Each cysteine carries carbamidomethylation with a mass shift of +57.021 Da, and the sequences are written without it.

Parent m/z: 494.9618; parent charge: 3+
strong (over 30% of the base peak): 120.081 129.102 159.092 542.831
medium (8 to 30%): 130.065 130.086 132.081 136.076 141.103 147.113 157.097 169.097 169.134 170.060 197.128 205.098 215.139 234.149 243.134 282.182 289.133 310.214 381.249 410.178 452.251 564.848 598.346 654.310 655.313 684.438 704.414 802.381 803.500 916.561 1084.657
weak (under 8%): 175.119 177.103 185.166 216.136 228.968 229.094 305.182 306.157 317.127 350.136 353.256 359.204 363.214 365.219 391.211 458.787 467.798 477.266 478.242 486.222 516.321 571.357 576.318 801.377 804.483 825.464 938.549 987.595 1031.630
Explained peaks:
m/z 147.113: y_1 +K
m/z 576.318: y_5
m/z 704.414: y_6 +K
m/z 916.561: y_8 +LV
m/z 458.787: y_8 2+
m/z 987.595: y_9 +A
m/z 1084.657: y_10 +P
m/z 542.831: y_10 2+
m/z 157.097: b_2 +GV
m/z 130.086: y_1-NH3
m/z 598.346: y_11-H2O 2+
m/z 129.102: a_2
m/z 282.182: int. PAL
m/z 317.127: int. MNA
m/z 381.249: int. PALV
Possible identities:
1. GVIEPALVKMNAIK - 0.99
Mods: none
Monoisotopic mass: 1481.8640 Da
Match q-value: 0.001
Measured neutral mass: 1481.864 Da

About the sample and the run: Sample details: organism: Metallosphaera javensis; material: whole cells; treatment: none (host monoculture). Protease: trypsin. Which instrument and fragmentation? Orbitrap Exploris 480 and HCD.